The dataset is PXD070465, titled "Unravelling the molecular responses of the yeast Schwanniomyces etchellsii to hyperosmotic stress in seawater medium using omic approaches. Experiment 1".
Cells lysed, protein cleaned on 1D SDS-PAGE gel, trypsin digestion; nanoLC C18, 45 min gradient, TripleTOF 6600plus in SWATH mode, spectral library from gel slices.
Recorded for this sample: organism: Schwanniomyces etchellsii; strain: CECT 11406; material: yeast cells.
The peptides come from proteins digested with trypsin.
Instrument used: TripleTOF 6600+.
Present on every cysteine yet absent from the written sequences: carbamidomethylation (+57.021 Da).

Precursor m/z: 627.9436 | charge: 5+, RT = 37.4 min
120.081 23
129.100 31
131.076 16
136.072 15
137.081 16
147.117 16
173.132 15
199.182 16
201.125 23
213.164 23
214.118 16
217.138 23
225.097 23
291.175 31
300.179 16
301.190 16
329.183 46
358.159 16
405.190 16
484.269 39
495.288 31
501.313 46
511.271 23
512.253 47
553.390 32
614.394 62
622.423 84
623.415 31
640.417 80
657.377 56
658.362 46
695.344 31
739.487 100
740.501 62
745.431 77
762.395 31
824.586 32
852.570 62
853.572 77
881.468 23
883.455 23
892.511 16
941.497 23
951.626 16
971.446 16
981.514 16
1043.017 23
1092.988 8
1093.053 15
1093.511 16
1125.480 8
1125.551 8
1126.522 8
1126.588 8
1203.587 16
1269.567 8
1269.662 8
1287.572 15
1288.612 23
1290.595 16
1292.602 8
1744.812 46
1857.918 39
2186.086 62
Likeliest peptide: RLGLLSVLVTGGLLGYHVYQDSHPADQVK
Confidence: 0.90
Alternative assignments: n/a
Mods: none | Precursor error: -1.9 ppm | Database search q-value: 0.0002
Matched peaks:
- y6²⁺, 329.183
- y11, 1287.572
- y19³⁺, 695.344
- y20²⁺, 1093.053
- b5, 553.390
- b6, 640.417
- b7, 739.487
- b8, 852.570
- b9, 951.626
- y11-H2O, 1269.567